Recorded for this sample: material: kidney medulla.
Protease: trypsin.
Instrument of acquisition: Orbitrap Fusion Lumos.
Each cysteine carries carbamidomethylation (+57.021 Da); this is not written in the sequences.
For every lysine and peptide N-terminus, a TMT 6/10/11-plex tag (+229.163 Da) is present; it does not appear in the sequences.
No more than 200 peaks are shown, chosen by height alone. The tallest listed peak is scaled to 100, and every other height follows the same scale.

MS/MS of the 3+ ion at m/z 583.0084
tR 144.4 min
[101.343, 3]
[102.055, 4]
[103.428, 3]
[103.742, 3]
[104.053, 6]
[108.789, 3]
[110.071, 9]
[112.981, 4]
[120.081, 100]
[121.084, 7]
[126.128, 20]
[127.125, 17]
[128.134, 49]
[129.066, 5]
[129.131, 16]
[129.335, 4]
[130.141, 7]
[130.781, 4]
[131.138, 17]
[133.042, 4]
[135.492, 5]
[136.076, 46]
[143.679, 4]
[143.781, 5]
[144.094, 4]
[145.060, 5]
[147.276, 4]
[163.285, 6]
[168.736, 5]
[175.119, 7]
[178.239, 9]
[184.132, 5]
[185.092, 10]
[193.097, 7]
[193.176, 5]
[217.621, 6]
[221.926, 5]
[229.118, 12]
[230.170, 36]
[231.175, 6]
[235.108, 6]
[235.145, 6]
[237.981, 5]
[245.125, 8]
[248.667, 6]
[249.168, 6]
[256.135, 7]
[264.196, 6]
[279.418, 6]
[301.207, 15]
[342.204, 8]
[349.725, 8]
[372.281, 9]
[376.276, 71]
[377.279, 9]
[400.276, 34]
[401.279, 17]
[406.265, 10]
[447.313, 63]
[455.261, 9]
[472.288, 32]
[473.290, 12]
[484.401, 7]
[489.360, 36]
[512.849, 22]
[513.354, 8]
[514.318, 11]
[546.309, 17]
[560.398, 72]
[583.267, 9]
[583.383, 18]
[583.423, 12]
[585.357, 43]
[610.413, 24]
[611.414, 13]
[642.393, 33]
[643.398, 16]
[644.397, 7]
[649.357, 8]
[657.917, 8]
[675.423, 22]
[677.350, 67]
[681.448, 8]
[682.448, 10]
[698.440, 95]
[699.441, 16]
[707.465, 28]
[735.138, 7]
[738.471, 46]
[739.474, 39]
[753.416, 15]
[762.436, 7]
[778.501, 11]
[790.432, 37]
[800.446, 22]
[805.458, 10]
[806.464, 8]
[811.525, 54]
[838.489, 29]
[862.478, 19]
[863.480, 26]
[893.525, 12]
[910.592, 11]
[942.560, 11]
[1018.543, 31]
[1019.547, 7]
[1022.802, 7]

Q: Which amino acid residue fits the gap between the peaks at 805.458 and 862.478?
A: The gap equals 57.020 and corresponds to glycine (G), which has a residue mass of 57.021.

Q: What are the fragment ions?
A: Imm-F (120.081) | Imm-F isotope (121.084) | reporter (126.128) | reporter (127.125) | reporter (128.134) | reporter (129.131) | reporter (130.141) | reporter (131.138) | Imm-Y (136.076) | y1 (175.119) | intact tag (230.170) | intact tag isotope (231.175) | y2-NH3 (245.125) | b1 (301.207) | a2 (372.281) | b2 (400.276) | b2 isotope (401.279) | y4-NH3 (455.261) | y4 (472.288) | y4 isotope (473.290) | b4 (610.413) | b4 isotope (611.414) | y6 (642.393) | y6 isotope (643.398) | y6 2nd isotope (644.397) | b5 (681.448) | b6 (738.471) | b6 isotope (739.474) | y7 (805.458) | y7 isotope (806.464) | y8 (862.478) | b8 (942.560)

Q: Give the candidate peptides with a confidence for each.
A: AVPLAGFGYGLPISR 99%